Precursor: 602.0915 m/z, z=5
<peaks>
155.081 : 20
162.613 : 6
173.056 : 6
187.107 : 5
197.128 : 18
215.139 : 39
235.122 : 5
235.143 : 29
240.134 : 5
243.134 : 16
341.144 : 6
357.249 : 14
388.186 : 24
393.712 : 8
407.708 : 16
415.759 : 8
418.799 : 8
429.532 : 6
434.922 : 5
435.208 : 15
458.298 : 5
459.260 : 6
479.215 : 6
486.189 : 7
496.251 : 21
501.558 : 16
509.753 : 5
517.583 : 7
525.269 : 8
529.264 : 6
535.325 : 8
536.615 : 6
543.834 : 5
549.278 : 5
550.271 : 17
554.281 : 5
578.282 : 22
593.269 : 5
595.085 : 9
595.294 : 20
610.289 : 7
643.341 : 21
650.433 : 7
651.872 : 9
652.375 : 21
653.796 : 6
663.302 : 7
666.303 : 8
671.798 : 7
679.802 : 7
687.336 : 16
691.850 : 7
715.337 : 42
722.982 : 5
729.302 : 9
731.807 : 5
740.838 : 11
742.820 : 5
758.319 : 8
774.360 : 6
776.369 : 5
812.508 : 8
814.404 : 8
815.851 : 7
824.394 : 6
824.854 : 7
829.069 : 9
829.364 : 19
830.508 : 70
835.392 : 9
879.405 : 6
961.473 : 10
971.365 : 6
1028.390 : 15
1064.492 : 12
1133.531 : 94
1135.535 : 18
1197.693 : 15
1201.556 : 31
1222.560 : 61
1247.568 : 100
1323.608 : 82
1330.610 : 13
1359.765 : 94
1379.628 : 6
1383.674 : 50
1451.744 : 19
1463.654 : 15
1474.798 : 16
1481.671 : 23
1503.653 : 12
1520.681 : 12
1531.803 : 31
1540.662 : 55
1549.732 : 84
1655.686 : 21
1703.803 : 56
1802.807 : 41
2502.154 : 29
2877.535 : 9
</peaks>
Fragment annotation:
mz,ion
357.25,y3 +PLK
458.30,y4 +T
830.51,y7 +PFK
415.76,y7^2
543.83,y9^2 +QK
651.87,y11^2 +SE
434.92,y11^3
1359.77,y12 +G
1474.80,y13 +D
1531.80,y14 +G
2502.15,y23
243.13,b2 +EL
812.51,y7-18
535.33,y9-17^2
1197.69,y10-18
388.19,b3-18
671.80,b12-18^2
729.30,b13-18^2
758.32,b14-17^2
215.14,a2
Likeliest peptide: ELYVSDKHGSDEDGDGSEQKPFKTPLK
Match confidence: 90%
Alternative assignments: none
Modified residues: none | Monoisotopic mass: 3005.4254 Da | Precursor error: -1.4 ppm | Intensity explained: 23% | Bond coverage: 10 of 26 | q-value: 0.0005 | Neutral mass: 3005.421 Da

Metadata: The analysed material came from Carassius carassius. Sample details: material: brain; extract: phosphopeptides (TiO2 enrichment). The peptides come from proteins digested with trypsin. The peptides were measured on Q Exactive.